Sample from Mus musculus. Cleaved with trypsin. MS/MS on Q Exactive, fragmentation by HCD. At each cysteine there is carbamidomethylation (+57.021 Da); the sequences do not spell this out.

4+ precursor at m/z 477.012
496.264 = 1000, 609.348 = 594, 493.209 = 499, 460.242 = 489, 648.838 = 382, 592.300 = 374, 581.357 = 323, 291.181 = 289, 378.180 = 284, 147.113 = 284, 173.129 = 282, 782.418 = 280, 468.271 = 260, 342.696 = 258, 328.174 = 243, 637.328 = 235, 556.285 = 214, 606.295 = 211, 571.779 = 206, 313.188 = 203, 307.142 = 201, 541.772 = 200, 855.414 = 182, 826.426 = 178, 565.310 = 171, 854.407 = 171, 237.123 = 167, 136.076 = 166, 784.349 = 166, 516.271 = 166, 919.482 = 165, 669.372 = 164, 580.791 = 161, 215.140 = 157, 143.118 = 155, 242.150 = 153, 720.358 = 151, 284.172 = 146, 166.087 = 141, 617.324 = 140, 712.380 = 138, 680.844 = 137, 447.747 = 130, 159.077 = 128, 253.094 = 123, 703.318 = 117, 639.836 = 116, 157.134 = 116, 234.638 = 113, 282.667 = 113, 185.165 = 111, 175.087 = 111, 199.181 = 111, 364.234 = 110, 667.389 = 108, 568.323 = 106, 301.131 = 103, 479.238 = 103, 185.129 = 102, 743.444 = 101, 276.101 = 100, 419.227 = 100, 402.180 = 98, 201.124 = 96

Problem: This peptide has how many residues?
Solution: 17 residues long.

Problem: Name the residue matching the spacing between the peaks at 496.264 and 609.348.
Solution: With a residue mass of 113.084, leucine or isoleucine (L/I) matches the gap of 113.084.

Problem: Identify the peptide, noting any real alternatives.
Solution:
1. GNRPAILTYHDVGLNHK - secure

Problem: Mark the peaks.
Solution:
- y1, 147.113
- y2, 284.172
- y5, 568.323
- y6, 667.389
- y7, 782.418
- y8, 919.482
- y8(2+), 460.242
- y9(2+), 541.772
- y10(2+), 592.300
- y11(2+), 648.838
- b3, 328.174
- b5, 496.264
- b6, 609.348
- y11-H2O(2+), 639.836
- b5-NH3, 479.238
- a5, 468.271
- a6, 581.357
- internal-TYH, 402.180
- Imm-Y, 136.076

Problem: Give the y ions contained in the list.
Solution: y1, y2, y5, y6, y7, y8, y9, y10 and y11.

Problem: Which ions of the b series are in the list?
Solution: b3, b5 and b6.

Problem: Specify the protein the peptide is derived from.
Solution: Protein NDRG4 (Ndrg4, Q8BTG7), residues 28 to 44.

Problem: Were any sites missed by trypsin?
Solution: Missed sites: 0.